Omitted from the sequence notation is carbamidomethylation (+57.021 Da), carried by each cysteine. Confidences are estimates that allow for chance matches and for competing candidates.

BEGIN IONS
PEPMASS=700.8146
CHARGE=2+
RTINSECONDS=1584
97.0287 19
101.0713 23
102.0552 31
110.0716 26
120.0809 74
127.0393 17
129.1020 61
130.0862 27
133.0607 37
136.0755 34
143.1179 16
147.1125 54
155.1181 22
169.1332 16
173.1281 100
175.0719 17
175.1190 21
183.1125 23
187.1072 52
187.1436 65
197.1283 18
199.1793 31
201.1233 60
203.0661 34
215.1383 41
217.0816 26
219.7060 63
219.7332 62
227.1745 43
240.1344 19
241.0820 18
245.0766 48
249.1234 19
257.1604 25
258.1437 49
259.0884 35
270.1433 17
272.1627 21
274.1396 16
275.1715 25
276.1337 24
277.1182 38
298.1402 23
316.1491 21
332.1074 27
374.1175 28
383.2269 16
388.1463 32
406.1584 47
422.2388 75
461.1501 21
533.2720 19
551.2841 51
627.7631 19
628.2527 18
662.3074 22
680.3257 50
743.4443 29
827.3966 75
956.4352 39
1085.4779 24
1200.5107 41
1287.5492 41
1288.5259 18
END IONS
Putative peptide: LSDEEFEEFQK (high, 99%)
Modifications: none
Formula: C62H89N13O24
Calculated mass: 1399.6143 Da
Share of listed intensity explained: 62%
Taxon: Plasmodium falciparum
Residues whose order the peaks leave open: none
Fragment annotation: 147.1125 -> y1 | 275.1715 -> y2 | 422.2388 -> y3 | 551.2841 -> y4 | 680.3257 -> y5 | 827.3966 -> y6 | 956.4352 -> y7 | 1085.4779 -> y8 | 1200.5107 -> y9 | 1287.5492 -> y10 | 201.1233 -> b2 | 316.1491 -> b3 | 129.1020 -> y1-H2O | 130.0862 -> y1-NH3 | 257.1604 -> y2-H2O | 258.1437 -> y2-NH3 | 533.2720 -> y4-H2O | 662.3074 -> y5-H2O | 183.1125 -> b2-H2O | 298.1402 -> b3-H2O | 173.1281 -> a2 | 175.0719 -> int(SD-CO) | 203.0661 -> int(SD) | 217.0816 -> int(DE-CO) | 245.0766 -> int(DE) | 249.1234 -> int(EF-CO) | 276.1337 -> int(FQ) | 277.1182 -> int(EF) | 332.1074 -> int(SDE) | 374.1175 -> int(DEE) | 406.1584 -> int(EEF) | 461.1501 -> int(SDEE) | 101.0713 -> imm. Q | 102.0552 -> imm. E | 120.0809 -> imm. F

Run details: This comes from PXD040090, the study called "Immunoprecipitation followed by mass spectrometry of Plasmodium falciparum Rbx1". Source species: Plasmodium falciparum 3D7. Recorded for this sample: treatment: Myc-Trap immunoprecipitation; extract: anti-Myc immunoprecipitate eluate. Enzyme used for proteolysis: trypsin. MS2 spectra: HCD, acquired on Q Exactive HF.